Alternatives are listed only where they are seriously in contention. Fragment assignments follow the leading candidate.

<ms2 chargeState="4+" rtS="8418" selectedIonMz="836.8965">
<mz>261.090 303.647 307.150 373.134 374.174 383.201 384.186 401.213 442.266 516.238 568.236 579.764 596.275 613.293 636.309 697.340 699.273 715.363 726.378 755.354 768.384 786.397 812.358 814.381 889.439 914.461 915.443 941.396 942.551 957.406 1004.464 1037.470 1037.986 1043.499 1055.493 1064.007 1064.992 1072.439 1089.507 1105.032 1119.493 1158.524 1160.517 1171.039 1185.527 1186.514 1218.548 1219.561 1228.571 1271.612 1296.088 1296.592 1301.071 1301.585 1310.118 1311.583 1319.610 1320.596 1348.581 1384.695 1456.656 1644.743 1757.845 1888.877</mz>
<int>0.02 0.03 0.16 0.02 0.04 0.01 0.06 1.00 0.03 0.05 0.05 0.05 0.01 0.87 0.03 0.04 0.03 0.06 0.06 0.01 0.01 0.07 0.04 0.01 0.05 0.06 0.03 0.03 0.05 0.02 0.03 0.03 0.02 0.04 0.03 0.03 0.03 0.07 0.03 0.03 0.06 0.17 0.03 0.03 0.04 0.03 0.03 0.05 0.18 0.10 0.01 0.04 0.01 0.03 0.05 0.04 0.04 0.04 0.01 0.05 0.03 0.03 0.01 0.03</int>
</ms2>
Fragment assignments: 812.358: y13(2+); 1004.464: y8; 1105.032: b19-NH3(2+); 1119.493: y9; 1158.524: y19(2+); 1171.039: b20(2+); 1301.585: b22-NH3(2+); 1310.118: b22(2+)
Best hit: EARSQSRLTTLDYAEQ[Deamidated]IFDDFMELHGDR
Reliability: very low
Alternatives: EARSQSRLTTLDYAEQIFDDFMELHGDR at M+1, very low
Observed mass: 3343.557 Da

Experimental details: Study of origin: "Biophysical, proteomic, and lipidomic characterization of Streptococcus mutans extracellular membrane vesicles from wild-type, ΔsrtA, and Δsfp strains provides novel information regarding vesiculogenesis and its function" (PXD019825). Sampled organism(s): Streptococcus mutans serotype C. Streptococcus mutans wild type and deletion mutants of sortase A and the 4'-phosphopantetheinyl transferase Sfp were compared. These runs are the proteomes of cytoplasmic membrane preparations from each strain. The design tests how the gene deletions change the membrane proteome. Conditions of this sample: material: cytoplasmic membrane; medium: Terleckyj defined medium; genotype: srtA deletion. Protease used: trypsin. Spectrometer: Q Exactive HF.